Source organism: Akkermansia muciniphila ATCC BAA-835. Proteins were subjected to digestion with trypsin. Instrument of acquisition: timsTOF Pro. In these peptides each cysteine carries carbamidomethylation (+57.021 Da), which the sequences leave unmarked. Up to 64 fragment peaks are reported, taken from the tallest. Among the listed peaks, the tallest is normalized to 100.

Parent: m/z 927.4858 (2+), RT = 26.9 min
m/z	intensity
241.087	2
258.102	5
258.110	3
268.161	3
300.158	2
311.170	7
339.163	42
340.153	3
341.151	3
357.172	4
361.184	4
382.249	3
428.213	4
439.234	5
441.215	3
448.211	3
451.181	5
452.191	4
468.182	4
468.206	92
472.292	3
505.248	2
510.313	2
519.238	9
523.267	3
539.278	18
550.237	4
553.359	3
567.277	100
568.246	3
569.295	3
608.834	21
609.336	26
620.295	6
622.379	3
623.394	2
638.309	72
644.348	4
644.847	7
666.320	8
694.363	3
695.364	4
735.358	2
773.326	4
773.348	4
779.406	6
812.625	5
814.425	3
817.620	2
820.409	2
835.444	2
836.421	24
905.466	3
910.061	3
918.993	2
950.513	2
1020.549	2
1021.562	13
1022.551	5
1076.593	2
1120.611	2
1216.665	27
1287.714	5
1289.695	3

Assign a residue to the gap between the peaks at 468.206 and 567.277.
The spacing of 99.071 matches valine (V), whose residue mass is 99.068.

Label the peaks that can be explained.
361.184: y3 +GER, 448.211: y4 +S, 666.320: y6 +FA, 779.406: y7 +I, 836.421: y8 +G, 1020.549: y10 +AL, 1216.665: y12 +PV, 608.834: y12²⁺, 1287.714: y13 +A, 644.348: y13²⁺, 339.163: b3 +[Gln->pyro-Glu]-QVQ, 468.206: b4 +E, 567.277: b5 +V, 638.309: b6 +A, 735.358: b7 +P, 905.466: b9 +VA, 451.181: b4-NH3, 550.237: b5-NH3, 620.295: b6-H2O, 311.170: a3, 539.278: a5, 918.993: precursor-NH3²⁺, 357.172: internal-VQE, 428.213: internal-QEVA, 609.336: y12²⁺ 13C

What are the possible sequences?
[Gln->pyro-Glu]-QVQEVAPVALGIFASGER
Confidence in the match: 99%

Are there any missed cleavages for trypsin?
No site was missed.